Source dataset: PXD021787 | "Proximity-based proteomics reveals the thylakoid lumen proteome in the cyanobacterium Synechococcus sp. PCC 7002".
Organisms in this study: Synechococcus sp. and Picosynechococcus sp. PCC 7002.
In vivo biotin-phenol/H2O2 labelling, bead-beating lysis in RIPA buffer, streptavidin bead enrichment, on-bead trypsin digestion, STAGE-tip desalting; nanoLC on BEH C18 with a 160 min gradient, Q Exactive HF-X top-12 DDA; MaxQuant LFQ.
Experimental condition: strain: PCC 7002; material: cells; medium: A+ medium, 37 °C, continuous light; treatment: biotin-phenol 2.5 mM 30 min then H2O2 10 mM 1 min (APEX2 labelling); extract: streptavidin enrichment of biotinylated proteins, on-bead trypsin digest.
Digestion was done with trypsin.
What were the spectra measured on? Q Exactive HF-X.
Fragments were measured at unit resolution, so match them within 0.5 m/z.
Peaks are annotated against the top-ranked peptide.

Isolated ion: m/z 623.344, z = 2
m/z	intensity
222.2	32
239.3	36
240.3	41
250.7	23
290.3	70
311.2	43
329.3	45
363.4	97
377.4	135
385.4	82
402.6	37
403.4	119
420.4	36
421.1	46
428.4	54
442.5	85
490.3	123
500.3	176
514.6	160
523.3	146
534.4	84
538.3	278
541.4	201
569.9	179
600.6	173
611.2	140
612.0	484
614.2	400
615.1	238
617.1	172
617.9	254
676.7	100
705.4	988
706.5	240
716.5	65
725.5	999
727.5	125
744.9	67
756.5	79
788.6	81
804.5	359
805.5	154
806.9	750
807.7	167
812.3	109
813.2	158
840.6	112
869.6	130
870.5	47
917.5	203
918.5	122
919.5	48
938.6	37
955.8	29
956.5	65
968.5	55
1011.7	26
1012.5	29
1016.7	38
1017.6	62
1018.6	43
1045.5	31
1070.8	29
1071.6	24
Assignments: 705.4 -> y6 | 614.2 -> p-H2O²⁺ | 804.5 -> y7 | 706.5 -> y6 M+1 | 917.5 -> y8 | 541.4 -> b5 | 805.5 -> y7 M+1 | 377.4 -> y3 | 869.6 -> b8 | 490.3 -> y4 | 918.5 -> y8 M+1 | 442.5 -> b4 | 756.5 -> b7 | 290.3 -> y2 | 956.5 -> b9 | 870.5 -> b8 M+1 | 329.3 -> b3 | 311.2 -> b3-H2O | 938.6 -> b9-H2O | 1045.5 -> y9 | 1071.6 -> b10
ID: ISQLVSQISDR, probability 99%
Calculated monoisotopic mass: 1244.6725 Da | Matched intensity: 37% | Bond coverage: 8 of 10 | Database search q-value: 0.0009 | Observed mass: 1244.673 Da